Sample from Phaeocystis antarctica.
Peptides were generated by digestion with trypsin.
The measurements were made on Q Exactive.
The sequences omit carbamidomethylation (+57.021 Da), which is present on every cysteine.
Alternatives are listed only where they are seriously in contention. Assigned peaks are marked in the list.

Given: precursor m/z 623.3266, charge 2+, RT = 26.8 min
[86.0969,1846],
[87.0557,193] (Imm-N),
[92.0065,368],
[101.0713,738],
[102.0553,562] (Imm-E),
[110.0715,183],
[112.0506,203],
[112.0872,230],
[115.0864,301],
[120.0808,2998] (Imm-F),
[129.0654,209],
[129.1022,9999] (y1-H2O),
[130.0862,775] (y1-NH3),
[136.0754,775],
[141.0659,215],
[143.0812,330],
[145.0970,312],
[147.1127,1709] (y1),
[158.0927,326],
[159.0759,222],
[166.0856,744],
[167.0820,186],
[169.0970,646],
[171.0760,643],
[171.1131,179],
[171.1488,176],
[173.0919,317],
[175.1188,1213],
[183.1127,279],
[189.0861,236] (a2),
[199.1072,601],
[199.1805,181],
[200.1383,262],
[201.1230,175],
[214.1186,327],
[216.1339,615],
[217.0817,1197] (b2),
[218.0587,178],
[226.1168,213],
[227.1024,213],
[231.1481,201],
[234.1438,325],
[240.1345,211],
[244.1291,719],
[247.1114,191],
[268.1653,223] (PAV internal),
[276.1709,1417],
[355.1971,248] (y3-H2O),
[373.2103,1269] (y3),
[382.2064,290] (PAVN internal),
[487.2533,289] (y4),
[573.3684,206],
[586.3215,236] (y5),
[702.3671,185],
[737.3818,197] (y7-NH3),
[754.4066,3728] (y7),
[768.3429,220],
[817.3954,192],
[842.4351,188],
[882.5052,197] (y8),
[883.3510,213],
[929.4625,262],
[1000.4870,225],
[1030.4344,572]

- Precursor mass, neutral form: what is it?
  (m/z − 1.00728) × 2 = 1244.639 Da.

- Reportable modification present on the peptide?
  No.

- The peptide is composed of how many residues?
  The peptide has 11 residues.

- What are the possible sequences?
  TDFKPAVNPEK (firm, 99%)